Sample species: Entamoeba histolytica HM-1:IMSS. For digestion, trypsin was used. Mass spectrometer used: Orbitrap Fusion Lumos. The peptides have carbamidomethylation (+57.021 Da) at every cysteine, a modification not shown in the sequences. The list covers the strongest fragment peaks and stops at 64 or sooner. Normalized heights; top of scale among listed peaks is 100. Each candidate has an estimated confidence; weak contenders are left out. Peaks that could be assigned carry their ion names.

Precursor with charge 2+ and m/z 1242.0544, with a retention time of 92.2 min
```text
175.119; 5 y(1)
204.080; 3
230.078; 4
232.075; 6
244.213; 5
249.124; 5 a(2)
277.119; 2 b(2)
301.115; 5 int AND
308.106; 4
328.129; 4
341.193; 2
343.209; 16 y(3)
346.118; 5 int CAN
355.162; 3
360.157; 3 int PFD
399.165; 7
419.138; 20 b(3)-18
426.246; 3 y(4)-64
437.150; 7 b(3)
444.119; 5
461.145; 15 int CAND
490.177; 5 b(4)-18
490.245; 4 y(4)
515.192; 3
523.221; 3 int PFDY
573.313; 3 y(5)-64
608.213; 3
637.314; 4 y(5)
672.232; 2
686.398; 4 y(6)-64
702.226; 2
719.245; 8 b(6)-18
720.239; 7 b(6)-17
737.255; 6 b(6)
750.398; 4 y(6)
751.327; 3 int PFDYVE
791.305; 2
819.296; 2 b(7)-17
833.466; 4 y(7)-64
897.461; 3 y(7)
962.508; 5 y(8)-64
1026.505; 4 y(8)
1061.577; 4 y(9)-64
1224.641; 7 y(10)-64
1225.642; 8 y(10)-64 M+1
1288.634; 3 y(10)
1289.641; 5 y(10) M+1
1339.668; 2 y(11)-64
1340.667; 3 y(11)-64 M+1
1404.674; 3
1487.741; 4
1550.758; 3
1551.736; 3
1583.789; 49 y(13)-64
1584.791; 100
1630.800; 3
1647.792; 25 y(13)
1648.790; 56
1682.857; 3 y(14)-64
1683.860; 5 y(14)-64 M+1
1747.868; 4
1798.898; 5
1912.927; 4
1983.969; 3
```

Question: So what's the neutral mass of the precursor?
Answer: 2482.094 Da, where the mass equals 2 times (m/z − 1.00728).

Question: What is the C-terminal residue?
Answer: R, that is, arginine.

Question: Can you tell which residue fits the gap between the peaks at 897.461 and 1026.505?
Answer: The spacing of 129.044 matches glutamate (E), whose residue mass is 129.043.

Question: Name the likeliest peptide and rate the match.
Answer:
1. EFCANDVPFDYVEFLFM(ox)PAR, probability 99%

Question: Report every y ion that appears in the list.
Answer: y1, y3, y4, y5, y6, y7, y8, y10 and y13.

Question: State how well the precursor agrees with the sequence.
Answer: That is an error of -1.3 ppm, since the calculated m/z is 1242.0560.